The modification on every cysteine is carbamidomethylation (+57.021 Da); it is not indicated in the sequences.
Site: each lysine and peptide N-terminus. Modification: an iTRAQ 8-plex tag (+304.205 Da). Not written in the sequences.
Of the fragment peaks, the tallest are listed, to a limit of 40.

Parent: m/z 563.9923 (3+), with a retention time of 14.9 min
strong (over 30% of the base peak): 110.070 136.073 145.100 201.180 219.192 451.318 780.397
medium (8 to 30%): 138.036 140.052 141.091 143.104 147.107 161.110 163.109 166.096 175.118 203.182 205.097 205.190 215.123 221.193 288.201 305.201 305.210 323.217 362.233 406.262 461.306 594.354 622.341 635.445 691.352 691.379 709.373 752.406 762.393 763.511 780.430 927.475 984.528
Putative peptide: TSESAFGAAIK (high, 99%)
Mods: only the fixed ones | Elemental formula: C61[13C]14H124N18[15N]2O23 | Calculated mass: 1688.9559 Da | Intensity explained: 32% | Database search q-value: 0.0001
Peak annotations: 451.318 y1, 780.397 b5, 691.352 b4-18, 709.373 b4, 622.341 b3, 406.262 b1, 635.445 y3, 927.475 b6, 762.393 b5-18, 594.354 a3, 763.511 y5

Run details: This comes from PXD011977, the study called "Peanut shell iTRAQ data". The sample was taken from Arachis hypogaea. Experimental condition: run type: fraction series; material: shell; extract: high-pH reversed-phase peptide fraction; itraq channels: mixed treatment conditions. For digestion, trypsin was used. For these measurements the instrument was TripleTOF 5600.